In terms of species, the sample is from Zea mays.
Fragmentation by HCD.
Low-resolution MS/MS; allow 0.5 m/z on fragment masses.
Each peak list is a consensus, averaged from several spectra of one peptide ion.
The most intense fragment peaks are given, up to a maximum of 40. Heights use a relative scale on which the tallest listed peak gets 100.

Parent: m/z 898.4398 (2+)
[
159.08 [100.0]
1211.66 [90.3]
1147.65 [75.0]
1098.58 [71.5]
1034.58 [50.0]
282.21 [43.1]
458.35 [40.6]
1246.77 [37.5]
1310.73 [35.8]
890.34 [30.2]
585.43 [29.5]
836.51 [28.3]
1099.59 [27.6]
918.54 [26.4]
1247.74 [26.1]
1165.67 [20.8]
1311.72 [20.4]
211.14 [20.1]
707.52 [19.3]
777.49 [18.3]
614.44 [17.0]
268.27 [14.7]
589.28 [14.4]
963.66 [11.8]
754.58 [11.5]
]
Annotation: 707.52: y5+, 836.51: y6+ +E, 1098.58: y8+ +FD, 1211.66: y9+ +I, 1310.73: y10+ +V, 585.43: b5+, 211.14: b2-H2O+, 282.21: b3-H2O+, 458.35: a4+, 890.34: prec-NH3++, 159.08: imm W, 1099.59: y8+ 13C, 1311.72: y10+ 13C
Peptide call: EVAWVIFDEIHYM(+15.99)K, 90%
Modified residues: oxidation on M13
Calculated monoisotopic mass: 1794.8651 Da
Explained intensity: 63%
Cleavages seen: 5 of 13
Residues the ladder does not order: E1-W4, F7-D8, I10-K14